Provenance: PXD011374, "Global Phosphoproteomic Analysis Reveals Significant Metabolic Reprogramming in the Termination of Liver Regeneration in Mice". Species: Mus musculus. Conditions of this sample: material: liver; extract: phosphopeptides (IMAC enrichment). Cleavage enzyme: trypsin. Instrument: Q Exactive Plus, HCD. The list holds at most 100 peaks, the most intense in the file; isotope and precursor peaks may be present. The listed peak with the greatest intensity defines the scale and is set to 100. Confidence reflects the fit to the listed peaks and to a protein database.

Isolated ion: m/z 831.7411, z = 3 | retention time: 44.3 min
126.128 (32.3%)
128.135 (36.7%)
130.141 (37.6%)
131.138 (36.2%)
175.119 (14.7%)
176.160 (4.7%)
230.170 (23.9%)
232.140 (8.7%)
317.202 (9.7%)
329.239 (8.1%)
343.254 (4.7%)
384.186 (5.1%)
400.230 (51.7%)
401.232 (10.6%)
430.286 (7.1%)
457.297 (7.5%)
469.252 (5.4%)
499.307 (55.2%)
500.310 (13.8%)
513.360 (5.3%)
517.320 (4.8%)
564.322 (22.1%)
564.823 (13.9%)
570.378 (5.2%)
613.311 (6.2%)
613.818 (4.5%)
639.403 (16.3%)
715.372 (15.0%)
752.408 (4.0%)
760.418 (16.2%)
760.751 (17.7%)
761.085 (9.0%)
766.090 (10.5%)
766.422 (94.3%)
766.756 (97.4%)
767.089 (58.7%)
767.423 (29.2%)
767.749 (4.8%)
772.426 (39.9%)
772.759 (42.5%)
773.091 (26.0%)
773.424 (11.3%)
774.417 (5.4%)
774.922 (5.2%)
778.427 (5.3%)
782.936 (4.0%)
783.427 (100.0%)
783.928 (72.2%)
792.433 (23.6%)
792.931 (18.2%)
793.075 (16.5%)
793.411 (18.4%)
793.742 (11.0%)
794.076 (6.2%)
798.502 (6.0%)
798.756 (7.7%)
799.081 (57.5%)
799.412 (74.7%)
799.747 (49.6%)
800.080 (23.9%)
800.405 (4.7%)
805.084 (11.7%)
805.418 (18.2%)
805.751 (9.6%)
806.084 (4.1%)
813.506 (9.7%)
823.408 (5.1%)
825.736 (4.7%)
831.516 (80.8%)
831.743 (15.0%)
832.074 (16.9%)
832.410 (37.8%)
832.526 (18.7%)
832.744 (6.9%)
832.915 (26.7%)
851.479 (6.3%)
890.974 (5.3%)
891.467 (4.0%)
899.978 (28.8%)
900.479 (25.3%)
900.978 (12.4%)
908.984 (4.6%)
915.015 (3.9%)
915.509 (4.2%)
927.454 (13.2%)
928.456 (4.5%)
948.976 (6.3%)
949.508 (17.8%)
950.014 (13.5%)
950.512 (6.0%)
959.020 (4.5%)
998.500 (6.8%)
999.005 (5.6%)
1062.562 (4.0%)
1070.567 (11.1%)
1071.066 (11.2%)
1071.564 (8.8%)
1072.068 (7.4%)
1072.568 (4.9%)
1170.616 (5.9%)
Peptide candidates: {"(+229.16)-SLS(+79.97)PLSGTTDTK(+229.16)AES(+79.97)PAGR": "98%"}
PTMs: a TMT 6/10/11-plex tag on the N-terminus, phosphorylation on S3, a TMT 6/10/11-plex tag on K12 and phosphorylation on S15
Theoretical neutral mass: 2492.1967 Da
Precursor error: +1.9 ppm
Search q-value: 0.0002
Taxon: Mus musculus
Fragment assignments: reporter 126.128, reporter 128.135, reporter 130.141, reporter 131.138, y1 175.119, tag ion 230.170, y2 232.140, b1 317.202, y4 400.230, y4 isotope 401.232, b2 430.286, y5-98 469.252, b3-98 499.307, b3-98 isotope 500.310, y9-98^2 564.322, y9-98^2 isotope 564.823, y9^2 613.311, y9^2 isotope 613.818, prec-98^3 799.081, prec-98^3 isotope 799.412, prec-98^3 2nd isotope 799.747, prec-98^3 3rd isotope 800.080, prec-18^3 825.736, prec^3 831.743, prec^3 isotope 832.074, prec^3 2nd isotope 832.410, prec^3 3rd isotope 832.744, y16-98^2 899.978, y16-98^2 isotope 900.479, y16-98^2 2nd isotope 900.978, b14-98^2 915.015, b14-98^2 isotope 915.509, b15-98^2 998.500, b15-98^2 isotope 999.005, b10-98 1170.616